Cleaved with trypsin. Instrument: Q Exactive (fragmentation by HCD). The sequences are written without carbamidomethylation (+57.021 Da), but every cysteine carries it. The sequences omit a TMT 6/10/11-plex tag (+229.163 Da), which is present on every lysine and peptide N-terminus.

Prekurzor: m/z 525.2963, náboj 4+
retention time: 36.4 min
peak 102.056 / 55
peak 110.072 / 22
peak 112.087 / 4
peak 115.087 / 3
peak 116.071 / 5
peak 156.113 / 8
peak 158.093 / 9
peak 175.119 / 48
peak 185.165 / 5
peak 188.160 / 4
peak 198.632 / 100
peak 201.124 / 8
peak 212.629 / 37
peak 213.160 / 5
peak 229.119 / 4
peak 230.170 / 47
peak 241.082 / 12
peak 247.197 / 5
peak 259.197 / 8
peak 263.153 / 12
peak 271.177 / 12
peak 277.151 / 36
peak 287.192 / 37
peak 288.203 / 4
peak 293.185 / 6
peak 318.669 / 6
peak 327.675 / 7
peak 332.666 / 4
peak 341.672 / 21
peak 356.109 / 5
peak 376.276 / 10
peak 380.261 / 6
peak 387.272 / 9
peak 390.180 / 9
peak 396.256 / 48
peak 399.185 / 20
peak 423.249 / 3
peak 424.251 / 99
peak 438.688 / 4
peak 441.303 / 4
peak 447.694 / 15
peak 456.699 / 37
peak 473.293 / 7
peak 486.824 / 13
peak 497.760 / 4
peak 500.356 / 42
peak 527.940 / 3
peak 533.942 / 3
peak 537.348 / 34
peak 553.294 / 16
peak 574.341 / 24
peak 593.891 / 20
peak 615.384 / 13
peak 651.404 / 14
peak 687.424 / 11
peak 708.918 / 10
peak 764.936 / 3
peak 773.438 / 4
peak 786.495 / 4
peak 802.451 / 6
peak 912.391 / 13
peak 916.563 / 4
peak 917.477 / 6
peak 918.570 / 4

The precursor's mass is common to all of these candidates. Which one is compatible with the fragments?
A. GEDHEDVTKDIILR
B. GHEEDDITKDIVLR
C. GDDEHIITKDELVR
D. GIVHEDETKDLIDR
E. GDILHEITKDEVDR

Best fit: B
b and y ions matched in the spectrum: 9 for A, 20 for B, 3 for C, 3 for D and 2 for E.

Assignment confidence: 99%
What each peak is:
  175.119 y1+
  288.203 y2+
  387.272 y3+
  500.356 y4+
  615.384 y5+
  486.824 y6++
  537.348 y7++
  593.891 y8++
  651.404 y9++
  708.918 y10++
  773.438 y11++
  287.192 b1+
  424.251 b2+
  212.629 b2++
  553.294 b3+
  277.151 b3++
  341.672 b4++
  399.185 b5++
  912.391 b6+
  456.699 b6++
  158.093 y1-NH3+
  271.177 y2-NH3+
  332.666 b4-H2O++
  390.180 b5-H2O++
  447.694 b6-H2O++
  259.197 a1+
  185.165 int. IV-CO
  201.124 int. DI-CO
  213.160 int. IV
  229.119 int. DI
  473.293 int. KD
  574.341 int. TKD
  687.424 int. DITK
  102.056 E immonium
  110.072 H immonium
  112.087 R-NH3 immonium
  230.170 whole tag